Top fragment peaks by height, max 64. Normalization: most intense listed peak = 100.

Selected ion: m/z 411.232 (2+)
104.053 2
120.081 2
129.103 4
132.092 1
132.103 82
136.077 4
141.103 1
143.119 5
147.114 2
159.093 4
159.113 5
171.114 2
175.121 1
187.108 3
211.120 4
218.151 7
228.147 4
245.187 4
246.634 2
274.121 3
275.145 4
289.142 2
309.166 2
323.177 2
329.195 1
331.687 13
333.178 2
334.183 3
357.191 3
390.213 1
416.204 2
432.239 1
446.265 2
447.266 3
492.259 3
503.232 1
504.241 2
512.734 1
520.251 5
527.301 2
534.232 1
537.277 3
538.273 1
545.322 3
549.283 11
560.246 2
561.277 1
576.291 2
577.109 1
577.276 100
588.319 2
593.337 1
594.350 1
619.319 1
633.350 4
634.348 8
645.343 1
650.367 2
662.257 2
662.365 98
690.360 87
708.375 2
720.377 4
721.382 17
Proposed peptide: AREYGLL, 95%
Modifications: none
Molecular formula: C37H60N10O11
Theoretical neutral mass: 820.4443 Da
Intensity explained: 76%
Bonds covered: 5 of 6
Neutral mass: 820.449 Da
Termini: one end was not made by the enzyme
Peak labels:
104.053 2 ?
120.081 2 ?
129.103 4 ?
132.092 1 ?
132.103 82 y1+
136.077 4 immonium Y
141.103 1 ?
143.119 5 internal GL-CO
147.114 2 ?
159.093 4 ?
159.113 5 ?
171.114 2 internal GL
175.121 1 ?
187.108 3 ?
211.120 4 b2-NH3+
218.151 7 ?
228.147 4 b2+
245.187 4 y2+
246.634 2 ?
274.121 3 ?
275.145 4 ?
289.142 2 b5++
309.166 2 ?
323.177 2 ?
329.195 1 a3+
331.687 13 ?
333.178 2 ?
334.183 3 ?
357.191 3 b3+
390.213 1 ?
416.204 2 ?
432.239 1 ?
446.265 2 ?
447.266 3 ?
492.259 3 a4+
503.232 1 b4-NH3+
504.241 2 ?
512.734 1 ?
520.251 5 b4+
527.301 2 ?
534.232 1 ?
537.277 3 ?
538.273 1 ?
545.322 3 ?
549.283 11 a5+
560.246 2 b5-NH3+
561.277 1 ?
576.291 2 ?
577.109 1 ?
577.276 100 b5+
588.319 2 ?
593.337 1 ?
594.350 1 ?
619.319 1 ?
633.350 4 ?
634.348 8 ?
645.343 1 ?
650.367 2 ?
662.257 2 ?
662.365 98 a6+
690.360 87 b6+
708.375 2 ?
720.377 4 ?
721.382 17 ?

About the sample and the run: Biological source: Desulfofundulus sp. TPOSR. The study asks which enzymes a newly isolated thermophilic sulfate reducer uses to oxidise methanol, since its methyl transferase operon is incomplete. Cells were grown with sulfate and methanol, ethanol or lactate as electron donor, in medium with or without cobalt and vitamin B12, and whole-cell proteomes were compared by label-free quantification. Experimental condition: strain: TPOSR (DSM 110707); genome: GCF_011393055.1; material: cells; treatment: methanol (20 mM) as electron donor; time: mid-exponential phase. The peptides come from proteins digested with trypsin. Instrument: Orbitrap Exploris 480, HCD.